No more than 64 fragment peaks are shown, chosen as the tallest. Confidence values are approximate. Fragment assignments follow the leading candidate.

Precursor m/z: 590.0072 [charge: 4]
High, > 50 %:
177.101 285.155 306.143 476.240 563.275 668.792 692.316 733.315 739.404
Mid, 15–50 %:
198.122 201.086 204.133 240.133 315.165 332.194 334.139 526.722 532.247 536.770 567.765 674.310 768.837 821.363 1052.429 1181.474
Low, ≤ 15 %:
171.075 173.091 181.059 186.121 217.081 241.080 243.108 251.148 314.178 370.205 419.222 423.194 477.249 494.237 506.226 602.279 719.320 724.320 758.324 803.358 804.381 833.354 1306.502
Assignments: 173.09 [internal EA-CO] | 186.12 [y2-H2O] | 201.09 [internal EA] | 204.13 [y2] | 217.08 [internal ES] | 285.16 [b2] | 314.18 [y3-H2O] | 315.17 [y3-NH3] | 332.19 [y3] | 419.22 [y4] | 476.24 [y5] | 532.25 [b9²⁺] | 563.28 [y6] | 567.77 [b10²⁺] | 602.28 [b11-H2O²⁺] | 668.79 [b12²⁺] | 674.31 [y7-H2O] | 692.32 [y7] | 733.32 [b13²⁺] | 768.84 [b14²⁺] | 803.36 [y8-H2O] | 821.36 [y8] | 833.35 [b15²⁺]
Peptide call: [Carbamidomethyl]-LNPHRESDGASDEAEESGSQGK 70%
Neutral mass: 2356.000 Da

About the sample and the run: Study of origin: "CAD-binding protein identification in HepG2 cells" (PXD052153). Sample species: Homo sapiens. Anti-FLAG M2 agarose pull-down of FLAG-CAD from HepG2 cells, washed in ammonium bicarbonate, on-bead DTT/IAA reduction-alkylation and trypsin digestion, C18 cleanup; LC-MS/MS on Q Exactive. Recorded for this sample: strain: HepG2; material: cell lysate; genotype: stable expression of FLAG-tagged CAD; treatment: pull-down with bait FLAG-CAD; extract: anti-FLAG M2 affinity purification, on-bead tryptic digest. Peptides were produced with trypsin as the protease. Instrument and fragmentation method: Q Exactive, HCD.